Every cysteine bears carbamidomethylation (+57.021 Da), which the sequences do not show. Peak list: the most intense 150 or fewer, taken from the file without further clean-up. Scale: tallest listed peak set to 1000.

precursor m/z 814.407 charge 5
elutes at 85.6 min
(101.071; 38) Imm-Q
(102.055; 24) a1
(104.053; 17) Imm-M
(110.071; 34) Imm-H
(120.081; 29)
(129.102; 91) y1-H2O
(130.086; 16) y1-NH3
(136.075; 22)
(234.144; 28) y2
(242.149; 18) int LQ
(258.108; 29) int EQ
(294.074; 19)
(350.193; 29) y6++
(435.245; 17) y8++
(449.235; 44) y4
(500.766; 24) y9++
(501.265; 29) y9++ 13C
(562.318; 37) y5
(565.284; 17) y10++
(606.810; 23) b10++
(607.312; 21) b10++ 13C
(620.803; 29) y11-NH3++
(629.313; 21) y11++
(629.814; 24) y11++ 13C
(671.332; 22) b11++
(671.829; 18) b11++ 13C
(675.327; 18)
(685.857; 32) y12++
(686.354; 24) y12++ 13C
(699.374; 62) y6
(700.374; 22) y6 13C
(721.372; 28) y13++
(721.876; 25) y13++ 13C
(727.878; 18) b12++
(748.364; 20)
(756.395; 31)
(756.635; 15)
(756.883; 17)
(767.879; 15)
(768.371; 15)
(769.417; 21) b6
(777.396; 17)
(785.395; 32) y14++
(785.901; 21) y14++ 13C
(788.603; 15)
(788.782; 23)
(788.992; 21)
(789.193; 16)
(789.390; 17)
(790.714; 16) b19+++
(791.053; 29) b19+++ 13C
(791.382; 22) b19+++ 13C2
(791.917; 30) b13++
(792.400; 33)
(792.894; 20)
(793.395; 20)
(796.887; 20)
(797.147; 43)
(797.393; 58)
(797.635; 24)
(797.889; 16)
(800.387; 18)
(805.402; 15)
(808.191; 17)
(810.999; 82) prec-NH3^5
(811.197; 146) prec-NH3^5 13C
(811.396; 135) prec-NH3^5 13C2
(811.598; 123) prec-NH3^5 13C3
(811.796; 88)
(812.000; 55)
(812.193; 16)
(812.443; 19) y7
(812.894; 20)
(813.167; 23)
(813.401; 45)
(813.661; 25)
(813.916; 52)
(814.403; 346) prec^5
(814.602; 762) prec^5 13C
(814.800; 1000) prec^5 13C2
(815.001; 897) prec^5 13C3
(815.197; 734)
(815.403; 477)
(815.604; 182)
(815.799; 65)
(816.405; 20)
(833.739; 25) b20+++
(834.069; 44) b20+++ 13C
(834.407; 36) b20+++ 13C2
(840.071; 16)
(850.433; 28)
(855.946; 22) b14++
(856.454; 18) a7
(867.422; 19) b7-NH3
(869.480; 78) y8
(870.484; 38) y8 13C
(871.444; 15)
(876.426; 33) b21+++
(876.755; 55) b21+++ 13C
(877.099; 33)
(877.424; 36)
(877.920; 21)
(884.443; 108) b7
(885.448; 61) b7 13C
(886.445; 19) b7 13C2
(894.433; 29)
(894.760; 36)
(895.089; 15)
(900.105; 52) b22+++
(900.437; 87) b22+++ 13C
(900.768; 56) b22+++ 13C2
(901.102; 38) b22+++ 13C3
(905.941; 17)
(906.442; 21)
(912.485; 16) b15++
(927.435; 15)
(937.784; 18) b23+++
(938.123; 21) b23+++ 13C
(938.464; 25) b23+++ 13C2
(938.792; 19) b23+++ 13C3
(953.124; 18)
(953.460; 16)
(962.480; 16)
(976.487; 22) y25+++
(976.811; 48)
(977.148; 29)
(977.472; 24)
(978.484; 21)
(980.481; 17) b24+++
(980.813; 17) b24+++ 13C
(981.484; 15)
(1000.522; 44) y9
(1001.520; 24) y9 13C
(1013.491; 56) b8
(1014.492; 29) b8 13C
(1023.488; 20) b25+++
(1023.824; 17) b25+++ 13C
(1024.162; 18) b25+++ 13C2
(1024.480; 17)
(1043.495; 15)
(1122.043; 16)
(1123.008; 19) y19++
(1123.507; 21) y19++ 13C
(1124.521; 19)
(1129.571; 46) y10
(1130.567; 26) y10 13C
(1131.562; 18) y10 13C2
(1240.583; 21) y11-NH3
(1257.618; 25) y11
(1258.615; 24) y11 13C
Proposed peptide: ELRELQDEKAELQKICEEQEQALQEMGLHLSQSK
Reliability: 99%
Not ruled out: none found
Chemical formula: C170H283N49O62S2; Share of listed intensity explained: 67%; Bond coverage: 23 of 33; Source protein: RUN and FYVE domain-containing protein 1 (RUFY1, Q96T51); Measured neutral mass: 4066.999 Da; Order taken from the database: E1-Q6, C16-Q19, S31-Q32, S33-K34

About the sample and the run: The sample was obtained from Homo sapiens. Sample details: extract: whole proteome; method: triplex SILAC (light/medium/heavy), basic reversed-phase fractionation, Q Exactive; silac mix: light lenalidomide 1 uM, medium lenalidomide 10 uM, heavy DMSO; fraction: 07. Proteins were digested with trypsin. Note that fragmentation was by HCD.